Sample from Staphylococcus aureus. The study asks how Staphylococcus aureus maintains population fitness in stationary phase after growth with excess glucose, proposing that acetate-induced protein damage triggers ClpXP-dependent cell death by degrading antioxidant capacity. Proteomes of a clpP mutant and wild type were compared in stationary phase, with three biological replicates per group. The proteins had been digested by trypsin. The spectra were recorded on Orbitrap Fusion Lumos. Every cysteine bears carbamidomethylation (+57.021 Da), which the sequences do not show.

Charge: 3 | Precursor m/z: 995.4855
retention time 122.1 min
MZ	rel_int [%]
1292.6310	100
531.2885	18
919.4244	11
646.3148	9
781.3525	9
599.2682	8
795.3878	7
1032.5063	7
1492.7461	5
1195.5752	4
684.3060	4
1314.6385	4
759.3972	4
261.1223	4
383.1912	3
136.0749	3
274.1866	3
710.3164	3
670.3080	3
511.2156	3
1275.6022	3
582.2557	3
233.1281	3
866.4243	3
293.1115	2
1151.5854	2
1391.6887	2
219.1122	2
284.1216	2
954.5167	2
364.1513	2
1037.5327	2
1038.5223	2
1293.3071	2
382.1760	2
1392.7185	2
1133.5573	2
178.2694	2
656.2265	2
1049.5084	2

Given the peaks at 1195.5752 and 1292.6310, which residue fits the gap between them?
The separation is 97.0558, consistent with proline (P) at residue mass 97.0528.

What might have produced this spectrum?
AFYEAQAPVADTDLTVPYICLN[Deamidated]GAEVR
Confidence: 0.99

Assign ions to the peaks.
y2 = 274.1866, y5 = 531.2885, y6 = 646.3148, y7 = 759.3972, y8 = 919.4244, y9 = 1032.5063, y10 = 1195.5752, y11 = 1292.6310, y12 = 1391.6887, y13 = 1492.7461, b2 = 219.1122, b3 = 382.1760, b4 = 511.2156, b5 = 582.2557, b6 = 710.3164, b7 = 781.3525, y11-NH3 = 1275.6022, internal-PY-CO = 233.1281, internal-PY = 261.1223, internal-YE = 293.1115, internal-YEA = 364.1513, internal-PVAD = 383.1912, internal-PVADTD = 599.2682, imm. Y = 136.0749

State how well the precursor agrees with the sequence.
m/z (calc) = 995.4831; error = +2.5 ppm.

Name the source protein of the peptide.
Cof-type HAD-IIB family hydrolase (D7S40_13565, A0A641A4E9), residues 45 to 71 (other genes whose proteins hold it: 7).

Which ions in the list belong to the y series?
y2, y5, y6, y7, y8, y9, y10, y11, y12 and y13.